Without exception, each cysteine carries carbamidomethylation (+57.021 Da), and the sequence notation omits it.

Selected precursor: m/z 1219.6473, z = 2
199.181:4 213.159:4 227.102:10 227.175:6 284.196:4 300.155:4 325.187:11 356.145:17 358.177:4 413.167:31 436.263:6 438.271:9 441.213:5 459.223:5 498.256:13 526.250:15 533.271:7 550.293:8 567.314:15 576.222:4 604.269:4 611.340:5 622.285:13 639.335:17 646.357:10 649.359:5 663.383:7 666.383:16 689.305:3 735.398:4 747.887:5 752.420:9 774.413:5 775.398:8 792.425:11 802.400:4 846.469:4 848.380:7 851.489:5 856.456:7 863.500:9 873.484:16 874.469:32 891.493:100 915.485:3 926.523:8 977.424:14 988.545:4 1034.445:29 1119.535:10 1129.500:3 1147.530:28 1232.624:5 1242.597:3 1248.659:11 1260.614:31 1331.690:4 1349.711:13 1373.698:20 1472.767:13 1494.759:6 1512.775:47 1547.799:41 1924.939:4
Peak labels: {"926.523": "y9", "1547.799": "y14", "550.293": "b6", "663.383": "b7 +L", "792.425": "b8 +E", "891.493": "b9 +V", "988.545": "b10 +P", "1248.659": "b12 +PY", "1349.711": "b13 +T", "1512.775": "b14 +Y", "1924.939": "b18", "533.271": "b6-NH3", "646.357": "b7-NH3", "774.413": "b8-H2O", "775.398": "b8-NH3", "873.484": "b9-H2O", "874.469": "b9-NH3", "1331.690": "b13-H2O", "1494.759": "b14-H2O", "863.500": "a9", "199.181": "internal LL-CO", "213.159": "internal IV", "227.102": "internal PE", "227.175": "internal LL", "284.196": "internal GLL", "300.155": "internal EGL", "325.187": "internal PLN", "356.145": "internal PEE", "358.177": "internal PPY", "413.167": "internal PEEG", "438.271": "internal PLNL", "459.223": "internal PPYT", "526.250": "internal PEEGL", "567.314": "internal PLNLE", "622.285": "internal PPYTY", "639.335": "internal PEEGLL", "666.383": "internal PLNLEV"}
Rank 1: GPAPLNLEVPPYTYPEEGLLIVG
Match probability: 0.90
Modifications: none | Molecular formula: C115H176N24O34 | Calculated mass: 2437.2781 Da | Error: +0.8 ppm | Bonds covered: 9 of 22 | Protein: Cytochrome b-c1 complex subunit Rieske, mitochondrial (PSYICH_LOCUS13911, A0A9P0DAI0) | Neutral mass: 2437.280 Da | Order not shown by the fragments: G1-N6, P11-Y12, P15-G18, L19-G23

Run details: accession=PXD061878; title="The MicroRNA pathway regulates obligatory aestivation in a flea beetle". Material from Psylliodes chrysocephalus was analysed. Conditions of this sample: material: whole body, adult females (pool of 4). For digestion, trypsin was used. Fragmentation was carried out by HCD, with Q Exactive as the instrument.